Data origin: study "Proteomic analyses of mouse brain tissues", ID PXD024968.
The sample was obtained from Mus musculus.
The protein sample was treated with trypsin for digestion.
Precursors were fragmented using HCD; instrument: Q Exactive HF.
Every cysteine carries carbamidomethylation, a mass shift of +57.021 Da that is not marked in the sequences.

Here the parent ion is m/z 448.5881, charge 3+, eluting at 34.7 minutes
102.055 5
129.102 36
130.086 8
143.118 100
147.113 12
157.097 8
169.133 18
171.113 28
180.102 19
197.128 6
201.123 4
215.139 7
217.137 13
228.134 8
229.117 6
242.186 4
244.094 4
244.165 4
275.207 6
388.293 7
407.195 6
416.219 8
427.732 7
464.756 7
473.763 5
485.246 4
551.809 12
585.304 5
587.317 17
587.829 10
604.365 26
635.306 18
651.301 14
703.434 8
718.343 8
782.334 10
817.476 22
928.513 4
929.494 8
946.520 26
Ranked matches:
1. GLAGVENVSELKK: 99%
Modifications: none; Calculated monoisotopic mass: 1342.7456 Da; Error: -2.3 ppm; Matched intensity: 67%; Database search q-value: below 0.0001; Protein match: Glycogen phosphorylase, muscle form (Pygm, Q9WUB3)
Explained peaks: 102.055: Imm-E, 129.102: y1-H2O, 130.086: y1-NH3, 143.118: a2, 147.113: y1, 157.097: internal-GV, 171.113: b2, 201.123: internal-VE-CO, 228.134: internal-AGV, 229.117: internal-VE, 242.186: internal-LK, 244.094: internal-EN, 275.207: y2, 388.293: y3, 464.756: y8-H2O²⁺, 473.763: y8²⁺, 551.809: y10²⁺, 604.365: y5, 703.434: y6, 817.476: y7, 928.513: y8-H2O, 929.494: y8-NH3, 946.520: y8